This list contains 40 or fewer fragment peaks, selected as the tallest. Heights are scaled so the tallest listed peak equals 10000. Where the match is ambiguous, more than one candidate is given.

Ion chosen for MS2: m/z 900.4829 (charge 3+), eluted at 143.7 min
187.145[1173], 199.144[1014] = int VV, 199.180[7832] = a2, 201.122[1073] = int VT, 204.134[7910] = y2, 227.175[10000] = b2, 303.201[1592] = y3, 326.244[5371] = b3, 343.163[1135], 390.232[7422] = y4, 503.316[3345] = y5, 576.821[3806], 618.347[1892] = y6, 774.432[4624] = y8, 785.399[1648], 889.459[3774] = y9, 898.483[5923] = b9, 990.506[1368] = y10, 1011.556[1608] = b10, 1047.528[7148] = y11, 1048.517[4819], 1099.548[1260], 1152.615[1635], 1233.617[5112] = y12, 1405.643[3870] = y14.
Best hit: LIVVTDAEGILGIGDWGTN[Deamidated]GVDISVGK [0.90]
PTMs: deamidation on N19
Elemental formula: C120H195N29O41
Error: +7.5 ppm
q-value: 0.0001
Protein: Malolactic enzyme (IGS65_008360, A0AAX1K1Q5)
Taxon: Streptococcus mutans

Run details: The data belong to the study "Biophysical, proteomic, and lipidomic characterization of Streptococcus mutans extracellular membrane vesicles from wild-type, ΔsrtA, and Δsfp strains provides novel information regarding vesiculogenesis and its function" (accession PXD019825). The sample comes from Streptococcus mutans serotype C. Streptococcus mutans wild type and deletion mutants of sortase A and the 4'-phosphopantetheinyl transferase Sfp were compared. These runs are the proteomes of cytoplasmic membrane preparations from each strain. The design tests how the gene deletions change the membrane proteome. Recorded for this sample: material: cytoplasmic membrane; medium: Terleckyj defined medium; genotype: srtA deletion. Proteins were subjected to digestion with trypsin. Acquisition instrument: Q Exactive HF.